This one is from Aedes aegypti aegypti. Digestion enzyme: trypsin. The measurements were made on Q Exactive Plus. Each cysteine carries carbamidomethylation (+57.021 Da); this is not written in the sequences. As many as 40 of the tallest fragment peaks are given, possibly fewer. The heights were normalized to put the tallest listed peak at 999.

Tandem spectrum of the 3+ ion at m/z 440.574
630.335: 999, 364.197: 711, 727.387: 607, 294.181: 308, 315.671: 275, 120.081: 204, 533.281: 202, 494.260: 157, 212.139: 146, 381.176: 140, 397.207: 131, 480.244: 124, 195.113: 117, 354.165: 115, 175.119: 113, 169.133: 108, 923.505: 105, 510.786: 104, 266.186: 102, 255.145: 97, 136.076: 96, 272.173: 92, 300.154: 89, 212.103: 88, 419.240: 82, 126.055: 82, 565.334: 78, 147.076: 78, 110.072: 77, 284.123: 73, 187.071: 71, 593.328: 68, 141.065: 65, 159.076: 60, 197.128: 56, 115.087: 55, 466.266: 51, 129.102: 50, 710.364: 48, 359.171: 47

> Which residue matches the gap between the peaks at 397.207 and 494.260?
The separation is 97.053, consistent with proline (P) at residue mass 97.053.

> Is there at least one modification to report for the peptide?
The answer is no.

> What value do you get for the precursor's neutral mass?
Result 1318.700 Da; calc: (m/z − 1.00728) × 3.

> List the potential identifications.
ADLPPVPPNFPR
Probability: 0.99

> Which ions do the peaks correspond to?
120.081 = immonium F | 159.076 = a(2) | 169.133 = internal PV-CO | 175.119 = y(1) | 187.071 = b(2) | 195.113 = internal PP | 197.128 = internal PV | 212.103 = internal PN | 255.145 = y(2)-NH3 | 272.173 = y(2) | 294.181 = internal PPV | 300.154 = b(3) | 315.671 = y(5)(2+) | 359.171 = internal PNF | 364.197 = y(6)(2+) | 397.207 = b(4) | 419.240 = y(3) | 466.266 = a(5) | 494.260 = b(5) | 510.786 = y(9)(2+) | 533.281 = y(4) | 565.334 = a(6) | 593.328 = b(6) | 630.335 = y(5) | 710.364 = y(6)-NH3 | 727.387 = y(6) | 923.505 = y(8)